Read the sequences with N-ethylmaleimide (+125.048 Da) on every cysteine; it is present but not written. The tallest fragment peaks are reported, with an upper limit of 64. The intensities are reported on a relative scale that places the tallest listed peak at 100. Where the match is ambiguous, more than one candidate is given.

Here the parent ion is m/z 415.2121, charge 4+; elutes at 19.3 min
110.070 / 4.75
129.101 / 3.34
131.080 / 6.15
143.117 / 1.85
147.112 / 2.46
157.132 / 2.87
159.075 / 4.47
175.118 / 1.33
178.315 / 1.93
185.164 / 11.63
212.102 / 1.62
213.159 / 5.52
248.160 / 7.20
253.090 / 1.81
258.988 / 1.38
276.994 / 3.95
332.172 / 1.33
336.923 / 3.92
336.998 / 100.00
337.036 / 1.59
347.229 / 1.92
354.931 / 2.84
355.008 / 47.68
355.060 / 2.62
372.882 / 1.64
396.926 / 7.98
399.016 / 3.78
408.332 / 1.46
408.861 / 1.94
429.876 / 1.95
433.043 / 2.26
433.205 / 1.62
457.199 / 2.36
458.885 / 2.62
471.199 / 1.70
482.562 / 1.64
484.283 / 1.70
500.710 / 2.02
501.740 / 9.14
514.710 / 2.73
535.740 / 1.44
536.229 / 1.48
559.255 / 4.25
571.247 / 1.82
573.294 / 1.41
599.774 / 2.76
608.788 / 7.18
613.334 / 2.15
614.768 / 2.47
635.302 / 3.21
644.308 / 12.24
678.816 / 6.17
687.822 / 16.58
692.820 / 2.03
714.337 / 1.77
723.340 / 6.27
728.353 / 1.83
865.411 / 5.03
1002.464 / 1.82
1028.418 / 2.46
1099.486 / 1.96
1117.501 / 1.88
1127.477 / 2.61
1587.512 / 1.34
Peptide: VLASAVDHHDEHVTK 0.99
PTMs: none; Elemental formula: C71H112N22O24; Theoretical neutral mass: 1656.8220 Da; Backbone bonds with an ion: 13 of 14; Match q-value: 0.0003; Order taken from the database: V1-L2
Peak labels: {"y1": 147.11, "y2": 248.16, "y3": 347.23, "y4": 484.28, "y5": 613.33, "y6": 728.35, "y7": 865.41, "y7++": 433.21, "y8": 1002.46, "y8++": 501.74, "y9": 1117.50, "y9++": 559.26, "y10++": 608.79, "y11++": 644.31, "y11+++": 429.88, "y12++": 687.82, "y12+++": 458.89, "y13++": 723.34, "y13+++": 482.56, "b2": 213.16, "y1-H2O": 129.10, "y9-H2O": 1099.49, "y10-H2O++": 599.77, "y11-H2O++": 635.30, "y12-H2O++": 678.82, "y13-H2O++": 714.34, "a2": 185.16, "H immonium": 110.07}

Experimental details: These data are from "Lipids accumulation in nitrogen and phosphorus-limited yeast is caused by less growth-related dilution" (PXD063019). Species listed for the study: Yarrowia lipolytica and Rhodotorula toruloides. The sample: strain: IFO0880; material: cells; method: label-free data-dependent acquisition, Orbitrap Fusion Lumos. Cleaved with trypsin. Fragmentation used: HCD.